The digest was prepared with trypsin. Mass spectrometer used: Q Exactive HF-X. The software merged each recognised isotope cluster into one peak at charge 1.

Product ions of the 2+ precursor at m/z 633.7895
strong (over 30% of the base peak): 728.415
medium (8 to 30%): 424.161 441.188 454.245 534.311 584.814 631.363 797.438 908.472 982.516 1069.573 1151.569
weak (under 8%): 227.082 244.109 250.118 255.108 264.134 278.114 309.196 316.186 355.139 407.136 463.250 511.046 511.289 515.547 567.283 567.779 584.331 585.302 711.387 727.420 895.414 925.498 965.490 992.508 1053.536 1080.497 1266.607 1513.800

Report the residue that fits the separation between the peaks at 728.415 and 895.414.
The distance between the peaks is 166.999, which fits the residue mass of serine (S) with phosphorylation, 166.998.

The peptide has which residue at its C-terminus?
It is arginine (R).

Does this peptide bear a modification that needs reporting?
Modified: yes (phosphorylation on S4 and a heavy SILAC label on R10).

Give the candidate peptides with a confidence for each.
WGQS[+79.9663]PPPQQR[+6.0201]
Assignment confidence: near certain

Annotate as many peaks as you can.
728.415 (y6), 631.363 (y5), 797.438 (y7-H3PO4), 534.311 (y4), 982.516 (y9-H3PO4), 441.188 (b4-H3PO4), 244.109 (b2), 355.139 (b3-NH3), 309.196 (y2), 895.414 (y7), 925.498 (y8-H3PO4), 316.186 (y5++), 463.250 (y8-H3PO4++), 711.387 (y6-NH3), 1080.497 (y9)

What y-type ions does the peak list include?
y2, y4, y5, y6, y7 and y9.